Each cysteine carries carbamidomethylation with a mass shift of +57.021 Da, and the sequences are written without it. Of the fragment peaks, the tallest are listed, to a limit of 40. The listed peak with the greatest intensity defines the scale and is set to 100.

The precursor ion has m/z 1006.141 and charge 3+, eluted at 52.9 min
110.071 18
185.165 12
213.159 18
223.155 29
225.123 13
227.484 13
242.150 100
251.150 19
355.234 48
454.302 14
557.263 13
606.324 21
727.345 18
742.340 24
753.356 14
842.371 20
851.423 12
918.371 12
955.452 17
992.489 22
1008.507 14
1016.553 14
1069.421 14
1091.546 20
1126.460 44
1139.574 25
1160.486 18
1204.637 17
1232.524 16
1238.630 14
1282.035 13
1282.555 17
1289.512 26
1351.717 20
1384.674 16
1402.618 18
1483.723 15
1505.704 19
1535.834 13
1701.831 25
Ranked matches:
#1 LQLVVGSPASCMELELYGPDDKFCCK [90%]
Modified residues: only the fixed ones | Explained intensity: 44% | Bonds covered: 9 of 25 | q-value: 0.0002
Peak assignments:
b2: 242.15
b3: 355.23
y9: 1126.46
y10: 1289.51
y5: 742.34
y11: 1402.62
y19(2+): 1160.49
int. LV: 213.16
y21(2+): 1232.52
b4: 454.30
b2-NH3: 225.12
y22(2+): 1282.04
int. LV-CO: 185.17

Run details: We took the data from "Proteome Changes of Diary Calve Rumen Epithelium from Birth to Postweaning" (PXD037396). Origin (species): Bos taurus. Sample conditions: strain: Holstein; material: rumen epithelium. Proteolytic enzyme: trypsin. Tandem mass spectra were obtained on Q Exactive HF by means of HCD fragmentation.